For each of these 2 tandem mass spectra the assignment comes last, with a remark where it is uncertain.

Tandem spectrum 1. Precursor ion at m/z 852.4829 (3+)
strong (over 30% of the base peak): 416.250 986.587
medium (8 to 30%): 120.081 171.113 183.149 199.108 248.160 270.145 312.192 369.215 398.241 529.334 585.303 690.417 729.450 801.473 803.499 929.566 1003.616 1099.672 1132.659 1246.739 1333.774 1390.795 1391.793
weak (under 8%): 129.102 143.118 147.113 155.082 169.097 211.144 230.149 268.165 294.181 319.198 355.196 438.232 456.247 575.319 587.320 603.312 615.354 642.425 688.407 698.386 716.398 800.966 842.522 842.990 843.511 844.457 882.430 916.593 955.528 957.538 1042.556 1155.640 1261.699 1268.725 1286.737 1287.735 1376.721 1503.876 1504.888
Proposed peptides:
  MSTRVLLATLSIPITPERTDIAR at M+1, 80%
Explained peaks:
y4-H2O 456.247
b5 575.319
b11^2+ 587.320
b6 688.407
b7 801.473
b9-H2O 955.528
y8 957.538
b11-H2O 1155.640
y11 1268.725
b12 1286.737
b12 isotope 1287.735

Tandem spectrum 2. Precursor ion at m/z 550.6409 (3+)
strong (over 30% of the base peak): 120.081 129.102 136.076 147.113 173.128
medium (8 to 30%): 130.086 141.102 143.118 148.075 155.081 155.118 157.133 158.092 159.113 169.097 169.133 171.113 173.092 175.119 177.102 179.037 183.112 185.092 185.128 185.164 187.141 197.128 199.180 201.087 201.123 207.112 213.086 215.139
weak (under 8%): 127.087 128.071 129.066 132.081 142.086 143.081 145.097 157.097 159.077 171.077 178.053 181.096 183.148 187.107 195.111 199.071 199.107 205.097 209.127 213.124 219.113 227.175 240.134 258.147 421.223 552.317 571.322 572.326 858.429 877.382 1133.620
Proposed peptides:
  KEMRILM[+15.9949]VGLDAAGK at M+2, 45%
  KEM[+15.9949]RILMVGLDAAGK at M+2, 15%
The fragments leave the site open.
Explained peaks under the best match:
y1-H2O 129.102
y1-NH3 130.086
y1 147.113
y2-NH3 187.107
b2-H2O 240.134
b2 258.147
y11^2+ 552.317

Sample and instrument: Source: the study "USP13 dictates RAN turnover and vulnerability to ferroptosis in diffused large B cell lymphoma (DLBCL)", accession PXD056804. Biological source: Homo sapiens. Conditions of this sample: strain: HEK293T; material: cells; genotype: empty vector; medium: DMEM with 10% fetal bovine serum; time: 48 h after transfection. Digested with trypsin. The fragmentation method was HCD, and the measurements were made on Q Exactive.